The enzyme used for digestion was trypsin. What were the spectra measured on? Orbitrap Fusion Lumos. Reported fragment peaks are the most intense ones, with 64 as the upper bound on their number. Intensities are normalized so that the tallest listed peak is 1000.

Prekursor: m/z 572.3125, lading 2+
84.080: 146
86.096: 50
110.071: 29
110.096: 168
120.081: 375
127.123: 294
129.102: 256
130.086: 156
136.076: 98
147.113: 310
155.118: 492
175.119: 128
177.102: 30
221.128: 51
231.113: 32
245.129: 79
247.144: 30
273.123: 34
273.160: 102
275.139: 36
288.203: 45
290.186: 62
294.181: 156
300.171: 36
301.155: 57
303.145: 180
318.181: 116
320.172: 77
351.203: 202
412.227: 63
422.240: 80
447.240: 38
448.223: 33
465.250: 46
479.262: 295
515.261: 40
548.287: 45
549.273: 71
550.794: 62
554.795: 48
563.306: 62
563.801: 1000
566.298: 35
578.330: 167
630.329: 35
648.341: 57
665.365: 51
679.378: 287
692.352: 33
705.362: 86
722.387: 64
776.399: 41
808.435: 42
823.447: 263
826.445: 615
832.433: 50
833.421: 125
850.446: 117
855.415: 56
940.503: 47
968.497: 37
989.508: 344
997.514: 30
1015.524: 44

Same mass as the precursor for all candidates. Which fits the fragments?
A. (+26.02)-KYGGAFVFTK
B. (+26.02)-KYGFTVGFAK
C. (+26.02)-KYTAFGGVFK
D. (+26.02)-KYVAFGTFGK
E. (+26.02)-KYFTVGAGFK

Candidate E. The number of matched b and y ions is 6 for A, 8 for B, 8 for C, 8 for D and 17 for E.

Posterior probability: 0.90
Labelled peaks: imm. K-NH3 at 84.080; imm. F at 120.081; a1 at 127.123; y1-H2O at 129.102; y1-NH3 at 130.086; imm. Y at 136.076; y1 at 147.113; b1 at 155.118; a2 at 290.186; y2 at 294.181; b2-H2O at 300.171; b2-NH3 at 301.155; b2 at 318.181; y3 at 351.203; y4 at 422.240; b3-H2O at 447.240; b3-NH3 at 448.223; b3 at 465.250; y5 at 479.262; b4-H2O at 548.287; b4-NH3 at 549.273; prec-H2O++ at 563.306; prec-NH3++ at 563.801; b4 at 566.298; y6 at 578.330; b5-NH3 at 648.341; b5 at 665.365; y7 at 679.378; b6-NH3 at 705.362; b6 at 722.387; b7-NH3 at 776.399; y8-H2O at 808.435; y8 at 826.445; b8-H2O at 832.433; b8-NH3 at 833.421; b8 at 850.446; y9 at 989.508; b9 at 997.514